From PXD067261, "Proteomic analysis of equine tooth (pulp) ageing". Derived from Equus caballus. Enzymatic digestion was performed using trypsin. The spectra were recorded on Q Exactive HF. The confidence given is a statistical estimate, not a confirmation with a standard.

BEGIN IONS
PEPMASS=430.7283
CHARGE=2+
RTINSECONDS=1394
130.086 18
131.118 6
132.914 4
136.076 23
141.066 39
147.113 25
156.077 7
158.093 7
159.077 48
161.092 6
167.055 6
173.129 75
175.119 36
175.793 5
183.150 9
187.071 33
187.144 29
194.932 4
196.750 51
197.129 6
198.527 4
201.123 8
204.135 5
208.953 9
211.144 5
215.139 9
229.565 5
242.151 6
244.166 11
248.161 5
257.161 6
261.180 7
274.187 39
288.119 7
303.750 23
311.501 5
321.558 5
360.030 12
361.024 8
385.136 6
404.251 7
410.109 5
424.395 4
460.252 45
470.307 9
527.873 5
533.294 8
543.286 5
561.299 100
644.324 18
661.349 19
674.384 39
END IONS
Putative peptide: GELTGEVR, 50%; or GEITGEVR, 50%
The I/L forms fit the peaks equally well.
Annotation for the leading candidate: 175.12: y1 | 274.19: y2 | 460.25: y4 | 561.30: y5 | 674.38: y6 | 187.07: b2 | 158.09: y1-NH3 | 257.16: y2-NH3 | 543.29: y5-H2O | 159.08: a2 | 187.14: LT-CO internal | 197.13: LT-H2O internal | 215.14: LT internal | 288.12: TGE internal